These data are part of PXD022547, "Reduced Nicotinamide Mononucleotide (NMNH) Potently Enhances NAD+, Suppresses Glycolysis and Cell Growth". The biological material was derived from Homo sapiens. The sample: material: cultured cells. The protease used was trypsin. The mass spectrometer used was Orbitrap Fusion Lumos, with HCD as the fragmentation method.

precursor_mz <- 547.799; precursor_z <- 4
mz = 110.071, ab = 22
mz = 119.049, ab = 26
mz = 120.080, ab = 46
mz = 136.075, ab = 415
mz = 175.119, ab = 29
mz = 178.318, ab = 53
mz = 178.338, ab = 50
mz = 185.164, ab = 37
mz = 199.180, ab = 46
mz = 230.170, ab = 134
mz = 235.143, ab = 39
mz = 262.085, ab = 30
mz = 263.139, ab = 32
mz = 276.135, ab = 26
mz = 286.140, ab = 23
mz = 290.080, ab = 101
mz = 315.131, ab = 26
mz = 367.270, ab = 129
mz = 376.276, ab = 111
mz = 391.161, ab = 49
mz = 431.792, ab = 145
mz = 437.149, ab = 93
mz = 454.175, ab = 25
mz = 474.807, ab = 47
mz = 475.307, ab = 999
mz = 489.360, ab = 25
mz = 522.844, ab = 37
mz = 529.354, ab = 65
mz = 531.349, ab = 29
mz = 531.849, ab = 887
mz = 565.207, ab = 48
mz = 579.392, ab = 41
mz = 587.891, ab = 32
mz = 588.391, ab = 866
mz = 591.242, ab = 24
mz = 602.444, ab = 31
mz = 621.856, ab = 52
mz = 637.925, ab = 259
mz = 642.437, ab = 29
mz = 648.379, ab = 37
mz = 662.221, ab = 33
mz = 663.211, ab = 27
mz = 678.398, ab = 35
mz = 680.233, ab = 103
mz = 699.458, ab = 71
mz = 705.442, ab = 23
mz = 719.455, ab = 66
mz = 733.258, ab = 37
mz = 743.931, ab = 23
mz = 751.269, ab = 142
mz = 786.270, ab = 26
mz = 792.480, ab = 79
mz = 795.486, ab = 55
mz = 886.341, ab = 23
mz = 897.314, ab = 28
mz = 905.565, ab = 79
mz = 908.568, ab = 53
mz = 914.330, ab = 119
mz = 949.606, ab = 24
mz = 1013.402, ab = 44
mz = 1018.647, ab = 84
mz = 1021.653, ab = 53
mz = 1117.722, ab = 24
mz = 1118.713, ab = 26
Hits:
  C[Carbamidomethyl]EFQDAYVLLSEK[TMT6plex]K[TMT6plex] 99%
Formula: C93[13C]8H160N20[15N]2O29S
Explained intensity: 80%
Cleavages seen: 12 of 13
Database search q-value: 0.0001
Protein's organism: Homo sapiens
Precursor neutral mass: 2187.167 Da
Matched peaks:
  120.080 immonium F
  136.075 immonium Y
  230.170 cleaved tag
  235.143 int. YV-28
  262.085 a(2)
  263.139 int. YV
  276.135 int. FQ
  290.080 b(2)
  315.131 int. QDA
  367.270 y(2)^2
  376.276 y(1)
  391.161 int. FQD
  431.792 y(3)^2
  437.149 b(3)
  475.307 y(4)^2
  522.844 y(5)-18^2
  531.849 y(5)^2
  565.207 b(4)
  579.392 y(6)-18^2
  588.391 y(6)^2
  637.925 y(7)^2
  662.221 b(5)-18
  663.211 b(5)-17
  680.233 b(5)
  719.455 y(8)^2
  733.258 b(6)-18
  751.269 b(6)
  886.341 a(7)
  897.314 b(7)-17
  914.330 b(7)
  949.606 y(4)
  1013.402 b(8)